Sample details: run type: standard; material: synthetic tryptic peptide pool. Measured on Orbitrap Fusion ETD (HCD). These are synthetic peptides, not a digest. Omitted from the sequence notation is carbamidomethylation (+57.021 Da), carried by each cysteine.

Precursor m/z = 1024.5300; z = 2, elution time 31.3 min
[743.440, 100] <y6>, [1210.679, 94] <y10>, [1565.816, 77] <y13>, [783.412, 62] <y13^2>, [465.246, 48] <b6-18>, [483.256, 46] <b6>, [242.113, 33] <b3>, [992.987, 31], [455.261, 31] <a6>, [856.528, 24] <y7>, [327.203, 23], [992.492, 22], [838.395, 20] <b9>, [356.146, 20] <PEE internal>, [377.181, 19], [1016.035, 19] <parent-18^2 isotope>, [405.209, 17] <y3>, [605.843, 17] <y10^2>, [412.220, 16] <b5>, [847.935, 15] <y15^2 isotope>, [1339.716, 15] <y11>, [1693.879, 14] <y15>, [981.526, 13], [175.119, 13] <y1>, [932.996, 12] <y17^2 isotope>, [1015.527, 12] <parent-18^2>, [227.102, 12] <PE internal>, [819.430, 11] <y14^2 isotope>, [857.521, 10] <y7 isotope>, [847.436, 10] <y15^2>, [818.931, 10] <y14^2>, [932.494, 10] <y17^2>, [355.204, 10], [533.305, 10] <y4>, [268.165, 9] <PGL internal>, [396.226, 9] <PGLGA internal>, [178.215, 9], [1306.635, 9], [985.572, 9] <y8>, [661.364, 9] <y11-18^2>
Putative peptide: SPGLGAPEEPQEIPLKTER - highly likely
Modifications: none; Error: -6.4 ppm; Share of listed intensity explained: 86%; Bond coverage: 13 of 18; Residues whose order the peaks leave open: S1-P2, P7-E8, P10-Q11, P14-L15, T17-E18